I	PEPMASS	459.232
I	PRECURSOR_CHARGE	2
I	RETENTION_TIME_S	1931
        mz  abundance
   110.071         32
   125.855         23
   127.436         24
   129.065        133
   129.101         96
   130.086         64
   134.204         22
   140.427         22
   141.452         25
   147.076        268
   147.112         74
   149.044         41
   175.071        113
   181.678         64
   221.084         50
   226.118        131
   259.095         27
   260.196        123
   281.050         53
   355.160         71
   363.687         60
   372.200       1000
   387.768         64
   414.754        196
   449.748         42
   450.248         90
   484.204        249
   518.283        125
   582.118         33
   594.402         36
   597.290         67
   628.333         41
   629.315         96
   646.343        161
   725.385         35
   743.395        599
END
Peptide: SSPQEEIK - firm, 99%
Mods: none | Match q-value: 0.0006 | Measured neutral mass: 916.449 Da
Fragment ions:
ion	m/z
y1-H2O	129.101
y1-NH3	130.086
a2	147.076
y1	147.112
b2	175.071
int PQ	226.118
int EE	259.095
y2	260.196
int PQE	355.160
y6-NH3++	363.687
y6++	372.200
int PQEE	484.204
y4	518.283
int PQEEI	597.290
y5-H2O	628.333
y5-NH3	629.315
y5	646.343
y6-H2O	725.385
y6	743.395

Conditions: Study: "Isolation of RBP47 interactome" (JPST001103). Sampled organism(s): Arabidopsis thaliana. Experimental condition: material: leaf; extract: anti-GFP immunoprecipitate, on-bead tryptic digest. Proteolysis: trypsin. Measured on LTQ Orbitrap.